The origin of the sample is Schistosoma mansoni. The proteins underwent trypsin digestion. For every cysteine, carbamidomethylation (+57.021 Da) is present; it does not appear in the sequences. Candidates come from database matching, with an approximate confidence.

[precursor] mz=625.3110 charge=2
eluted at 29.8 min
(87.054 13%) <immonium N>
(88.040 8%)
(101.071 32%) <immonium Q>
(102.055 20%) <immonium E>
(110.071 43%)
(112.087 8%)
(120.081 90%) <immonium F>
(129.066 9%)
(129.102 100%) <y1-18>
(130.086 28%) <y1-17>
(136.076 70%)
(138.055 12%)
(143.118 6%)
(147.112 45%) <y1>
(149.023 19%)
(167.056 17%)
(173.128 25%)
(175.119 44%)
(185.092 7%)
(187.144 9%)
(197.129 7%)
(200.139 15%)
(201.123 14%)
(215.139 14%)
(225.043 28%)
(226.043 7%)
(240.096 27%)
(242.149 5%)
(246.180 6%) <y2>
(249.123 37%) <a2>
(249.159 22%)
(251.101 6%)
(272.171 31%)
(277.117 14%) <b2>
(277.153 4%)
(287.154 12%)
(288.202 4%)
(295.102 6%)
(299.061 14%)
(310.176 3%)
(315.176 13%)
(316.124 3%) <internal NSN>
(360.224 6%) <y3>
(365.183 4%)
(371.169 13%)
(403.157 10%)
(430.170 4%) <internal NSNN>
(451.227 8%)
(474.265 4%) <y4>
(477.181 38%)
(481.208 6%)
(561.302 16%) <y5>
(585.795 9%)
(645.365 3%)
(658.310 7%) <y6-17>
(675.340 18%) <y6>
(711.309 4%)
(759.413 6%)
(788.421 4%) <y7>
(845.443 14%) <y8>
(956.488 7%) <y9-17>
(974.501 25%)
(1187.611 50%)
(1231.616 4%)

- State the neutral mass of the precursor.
  In daltons, 1248.607, from (m/z − 1.00728) × 2.

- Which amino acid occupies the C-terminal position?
  That is lysine (K).

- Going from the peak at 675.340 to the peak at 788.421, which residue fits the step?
  The residue mass of leucine or isoleucine (L/I) is 113.084, which matches the gap of 113.081.

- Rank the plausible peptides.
  FEQGINSNNVK (99%)

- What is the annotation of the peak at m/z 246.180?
  m/z 246.180 is labelled y2, which refers to the last 2 residues (VK), charge 1+.

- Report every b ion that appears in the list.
  b2.